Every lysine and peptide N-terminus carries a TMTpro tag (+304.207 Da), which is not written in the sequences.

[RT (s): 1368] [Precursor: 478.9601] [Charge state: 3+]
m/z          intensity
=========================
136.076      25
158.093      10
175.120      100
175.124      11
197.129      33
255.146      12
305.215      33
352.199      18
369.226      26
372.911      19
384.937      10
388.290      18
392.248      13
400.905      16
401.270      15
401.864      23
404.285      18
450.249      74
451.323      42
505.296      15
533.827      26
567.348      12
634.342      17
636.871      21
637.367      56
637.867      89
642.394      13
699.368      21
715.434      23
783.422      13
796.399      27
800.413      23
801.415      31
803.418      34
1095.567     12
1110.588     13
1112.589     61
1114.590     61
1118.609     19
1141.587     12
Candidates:
* EAEKPPR (strong)
Modified residues: only the fixed ones; Chemical formula: C51[13C]14H109N13[15N]4O18; Calculated monoisotopic mass: 1433.8488 Da; Matched intensity: 24%; Backbone bonds with an ion: 4 of 6; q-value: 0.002; Protein match: SH3 and multiple ankyrin repeat domains protein 3 (Shank3, Q4ACU6); Residues: 1177-1183; Species: Mus musculus; Order not fixed by the main ion series: E1-A2
Ions assigned:
* 158.093 = y1-17
* 175.120 = y1
* 255.146 = y2-17
* 305.215 = tag ion
* 352.199 = y3-17
* 369.226 = y3
* 401.270 = y4^2
* 505.296 = b2
* 533.827 = b4^2
* 634.342 = b3

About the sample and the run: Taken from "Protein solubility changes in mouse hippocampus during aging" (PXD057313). Sample species: Mus musculus. Sample conditions: run type: fraction series; material: hippocampus; fraction: 34. The protein sample was treated with trypsin for digestion. Note that the data were acquired on Orbitrap Exploris 480 with HCD fragmentation.